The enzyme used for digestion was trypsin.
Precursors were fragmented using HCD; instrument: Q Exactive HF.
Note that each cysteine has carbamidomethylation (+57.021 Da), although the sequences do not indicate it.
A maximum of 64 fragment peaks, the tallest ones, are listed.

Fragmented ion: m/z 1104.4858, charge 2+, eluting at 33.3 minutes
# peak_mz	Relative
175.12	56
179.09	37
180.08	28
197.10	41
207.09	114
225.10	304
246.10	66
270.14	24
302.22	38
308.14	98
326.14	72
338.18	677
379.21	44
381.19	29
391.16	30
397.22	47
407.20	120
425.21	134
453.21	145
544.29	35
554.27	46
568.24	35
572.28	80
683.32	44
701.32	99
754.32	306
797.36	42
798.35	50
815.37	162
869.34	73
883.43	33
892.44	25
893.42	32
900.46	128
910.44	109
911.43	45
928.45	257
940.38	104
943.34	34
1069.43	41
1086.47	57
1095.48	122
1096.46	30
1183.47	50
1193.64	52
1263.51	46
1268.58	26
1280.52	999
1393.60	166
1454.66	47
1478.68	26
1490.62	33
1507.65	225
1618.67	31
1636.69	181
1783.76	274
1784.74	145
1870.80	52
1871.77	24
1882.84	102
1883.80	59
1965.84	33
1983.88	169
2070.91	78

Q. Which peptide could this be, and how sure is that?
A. HSTVFENLPNEADWDDYR
ID confidence: firm, 99%

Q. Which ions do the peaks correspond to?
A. y1 = 175.12, a2 = 197.10, b2-H2O = 207.09, b2 = 225.10, b3-H2O = 308.14, b3 = 326.14, y2 = 338.18, internal FEN = 391.16, a4 = 397.22, b4-H2O = 407.20, b4 = 425.21, y3 = 453.21, a5 = 544.29, b5-H2O = 554.27, y4 = 568.24, b5 = 572.28, b6-H2O = 683.32, b6 = 701.32, y5 = 754.32, b7-H2O = 797.36, b7-NH3 = 798.35, b7 = 815.37, y6 = 869.34, a8 = 900.46, b8-H2O = 910.44, b8-NH3 = 911.43, b8 = 928.45, y7 = 940.38, precursor-H2O++ = 1095.48, y9 = 1183.47, b11 = 1268.58, y10 = 1280.52, y11 = 1393.60, b13 = 1454.66, y12-NH3 = 1490.62, y12 = 1507.65, y13-H2O = 1618.67, y13 = 1636.69, y14 = 1783.76, b16 = 1870.80, y15 = 1882.84, y16 = 1983.88, y17 = 2070.91

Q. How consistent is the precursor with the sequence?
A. The expected m/z is 1104.4851, making the error +0.7 ppm.

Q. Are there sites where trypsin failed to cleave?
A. Missed cleavages: none.

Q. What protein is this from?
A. Serotransferrin (TF, A0A452RUE7, Ursus americanus), residues 231 to 248; it is shared, with other genes numbering 2.